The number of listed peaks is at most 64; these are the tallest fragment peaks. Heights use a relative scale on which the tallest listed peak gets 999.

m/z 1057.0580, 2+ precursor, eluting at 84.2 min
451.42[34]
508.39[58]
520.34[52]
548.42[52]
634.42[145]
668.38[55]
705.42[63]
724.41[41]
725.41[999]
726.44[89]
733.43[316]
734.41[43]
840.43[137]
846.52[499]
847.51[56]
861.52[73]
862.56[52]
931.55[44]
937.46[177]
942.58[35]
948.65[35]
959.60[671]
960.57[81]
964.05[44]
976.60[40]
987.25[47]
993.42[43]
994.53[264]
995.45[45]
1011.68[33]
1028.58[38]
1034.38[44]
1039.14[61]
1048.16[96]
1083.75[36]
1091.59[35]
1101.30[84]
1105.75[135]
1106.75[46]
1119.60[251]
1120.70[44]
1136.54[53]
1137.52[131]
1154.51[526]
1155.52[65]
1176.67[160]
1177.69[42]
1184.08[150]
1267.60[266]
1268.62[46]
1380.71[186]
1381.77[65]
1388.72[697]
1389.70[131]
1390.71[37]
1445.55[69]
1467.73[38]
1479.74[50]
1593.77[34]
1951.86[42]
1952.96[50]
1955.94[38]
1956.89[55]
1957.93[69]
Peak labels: 451.42: y1; 508.39: y2; 520.34: b3; 634.42: b4; 668.38: y3; 705.42: a5; 725.41: y4; 726.44: y4 M+1; 733.43: b5; 734.41: b5 M+1; 840.43: y5; 846.52: b6; 847.51: b6 M+1; 861.52: y14 2+; 931.55: a7; 937.46: y6; 942.58: b7-NH3; 959.60: b7; 960.57: b7 M+1; 976.60: y7-H2O; 994.53: y7; 995.45: y7 M+1; 1048.16: parent-H2O 2+; 1091.59: a8; 1119.60: b8; 1120.70: b8 M+1; 1136.54: y8-H2O; 1137.52: y8-NH3; 1154.51: y8; 1155.52: y8 M+1; 1176.67: b9; 1177.69: b9 M+1; 1267.60: y9; 1268.62: y9 M+1; 1380.71: y10; 1381.77: y10 M+1; 1388.72: b11; 1389.70: b11 M+1; 1479.74: y11; 1593.77: y12
Top hit: (tmtpro)-SGANVLIC(cam)GPN(deam)GC(cam)GK(tmtpro) 99%
Formula: C76[13C]14H151N21[15N]4O28S2 | Bond coverage: 13 of 14 | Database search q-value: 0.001 | Taxon: Rattus norvegicus | Measured neutral mass: 2112.101 Da

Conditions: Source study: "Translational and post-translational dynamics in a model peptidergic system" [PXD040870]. The sample is from Rattus norvegicus. Conditions of this sample: strain: Sprague Dawley; material: supraoptic nucleus (neuronal cell bodies); group: treatments mixed within TMT plex: control and 48 h water deprivation; fraction: 12. Protease: trypsin. Fragmentation: CID; instrument: Orbitrap Fusion Lumos. Low-resolution MS/MS; allow 0.5 m/z on fragment masses.